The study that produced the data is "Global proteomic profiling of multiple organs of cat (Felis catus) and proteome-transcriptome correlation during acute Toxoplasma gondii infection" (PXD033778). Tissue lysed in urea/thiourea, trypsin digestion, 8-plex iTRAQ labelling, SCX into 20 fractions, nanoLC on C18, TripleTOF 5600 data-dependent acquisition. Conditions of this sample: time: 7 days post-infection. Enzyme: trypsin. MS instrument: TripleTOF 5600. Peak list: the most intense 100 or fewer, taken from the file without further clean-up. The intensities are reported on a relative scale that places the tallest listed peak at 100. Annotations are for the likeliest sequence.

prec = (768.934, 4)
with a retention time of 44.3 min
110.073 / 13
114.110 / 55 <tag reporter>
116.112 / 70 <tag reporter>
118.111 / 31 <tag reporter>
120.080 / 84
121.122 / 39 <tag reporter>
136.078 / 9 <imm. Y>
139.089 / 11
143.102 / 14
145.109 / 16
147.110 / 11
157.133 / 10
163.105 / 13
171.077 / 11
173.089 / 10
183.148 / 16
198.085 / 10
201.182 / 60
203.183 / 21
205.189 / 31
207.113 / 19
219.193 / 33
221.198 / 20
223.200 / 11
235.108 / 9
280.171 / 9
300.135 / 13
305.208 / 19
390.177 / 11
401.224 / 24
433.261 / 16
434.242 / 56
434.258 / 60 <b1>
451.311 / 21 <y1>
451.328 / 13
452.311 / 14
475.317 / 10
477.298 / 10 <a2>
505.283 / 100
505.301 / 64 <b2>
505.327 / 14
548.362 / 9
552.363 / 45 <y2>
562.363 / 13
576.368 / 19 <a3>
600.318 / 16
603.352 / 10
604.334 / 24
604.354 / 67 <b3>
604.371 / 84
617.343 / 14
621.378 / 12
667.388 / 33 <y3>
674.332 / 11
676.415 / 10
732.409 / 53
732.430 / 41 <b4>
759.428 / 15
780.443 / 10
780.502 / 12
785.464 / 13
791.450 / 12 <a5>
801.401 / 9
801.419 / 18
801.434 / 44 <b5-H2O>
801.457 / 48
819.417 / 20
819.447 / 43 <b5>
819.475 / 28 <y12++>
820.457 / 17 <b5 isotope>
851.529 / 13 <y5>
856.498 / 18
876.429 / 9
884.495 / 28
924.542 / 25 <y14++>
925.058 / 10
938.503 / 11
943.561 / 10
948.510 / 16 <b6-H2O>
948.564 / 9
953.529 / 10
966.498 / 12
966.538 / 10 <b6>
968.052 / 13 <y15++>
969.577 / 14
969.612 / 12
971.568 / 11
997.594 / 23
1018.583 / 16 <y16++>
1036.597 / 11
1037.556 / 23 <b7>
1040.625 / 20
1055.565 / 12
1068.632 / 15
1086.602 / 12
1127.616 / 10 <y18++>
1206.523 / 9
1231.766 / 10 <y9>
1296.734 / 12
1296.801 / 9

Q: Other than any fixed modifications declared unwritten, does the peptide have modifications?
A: Yes, the peptide is modified: an iTRAQ 8-plex tag on the N-terminus and an iTRAQ 8-plex tag on K23.

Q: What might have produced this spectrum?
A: (itraq8)-EAVQSFATSPLSYRPVAIALDTK(itraq8)
Probability: 99%

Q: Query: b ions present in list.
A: b1, b2, b3, b4, b5, b6 and b7.